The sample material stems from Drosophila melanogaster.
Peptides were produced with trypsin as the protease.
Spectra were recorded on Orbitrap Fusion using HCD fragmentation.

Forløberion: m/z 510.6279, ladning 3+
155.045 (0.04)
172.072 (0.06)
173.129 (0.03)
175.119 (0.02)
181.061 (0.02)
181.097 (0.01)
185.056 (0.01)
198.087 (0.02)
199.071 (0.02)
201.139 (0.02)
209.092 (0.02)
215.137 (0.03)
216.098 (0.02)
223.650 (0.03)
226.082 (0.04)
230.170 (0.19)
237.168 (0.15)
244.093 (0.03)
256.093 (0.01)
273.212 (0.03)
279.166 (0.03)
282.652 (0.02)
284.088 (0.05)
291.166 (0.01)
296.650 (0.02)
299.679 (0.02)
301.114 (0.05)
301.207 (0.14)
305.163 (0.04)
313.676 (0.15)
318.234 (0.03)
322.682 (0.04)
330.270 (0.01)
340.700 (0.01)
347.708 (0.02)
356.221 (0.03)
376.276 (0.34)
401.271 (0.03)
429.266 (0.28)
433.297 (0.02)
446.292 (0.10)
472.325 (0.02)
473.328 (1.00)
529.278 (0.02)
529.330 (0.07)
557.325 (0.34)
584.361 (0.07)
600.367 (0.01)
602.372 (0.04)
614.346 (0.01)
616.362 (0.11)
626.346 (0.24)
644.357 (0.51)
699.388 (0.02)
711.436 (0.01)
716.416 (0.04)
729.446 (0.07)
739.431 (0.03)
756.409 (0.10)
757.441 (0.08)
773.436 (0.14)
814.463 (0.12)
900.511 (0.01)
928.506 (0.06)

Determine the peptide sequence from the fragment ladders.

The precursor's neutral mass is 1528.862 Da, given m/z 510.6279 and charge 3+.

Beginning at water plus a proton (19.018), read the y ions from the C-terminus:
y1 376.276: +357.258 = K(+229.16)
y2 473.328: +97.052 = P
y3 602.372: +129.044 = E
y4 716.416: +114.044 = N
y5 773.436: +57.020 = G
What is left from the last y ion to MH+: 756.43 = an unresolved gap

b series read N-terminus first; origin at a proton (1.007):
b1 301.207: +300.200 = A with the terminal +229.16
b2 429.266: +128.059 = Q
b3 557.325: +128.059 = Q
b4 644.357: +87.032 = S
b5 757.441: +113.084 = L/I
b6 814.463: +57.022 = G
b7 928.506: +114.043 = N
Between the last b ion and the whole peptide (MH+ - H2O): 583.35 = an unresolved gap

[TMT6plex]-AQQSIGNEPK[TMT6plex] matches; calculated mass 1528.862 Da. Telling L from I takes more than these masses.

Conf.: 99%
Ion assignments: 172.07 [int GN] | 198.09 [int QS-H2O] | 216.10 [int QS] | 226.08 [int NE-H2O] | 230.17 [intact tag] | 237.17 [y2++] | 244.09 [int NE] | 273.21 [a1] | 301.11 [int GNE] | 301.21 [b1] | 376.28 [y1] | 401.27 [a2] | 429.27 [b2] | 473.33 [y2] | 529.33 [a3] | 557.33 [b3] | 584.36 [y3-H2O] | 602.37 [y3] | 616.36 [a4] | 626.35 [b4-H2O] | 644.36 [b4] | 699.39 [y4-NH3] | 716.42 [y4] | 729.45 [a5] | 739.43 [b5-H2O] | 756.41 [y5-NH3] | 757.44 [b5] | 773.44 [y5] | 814.46 [b6] | 900.51 [a7] | 928.51 [b7]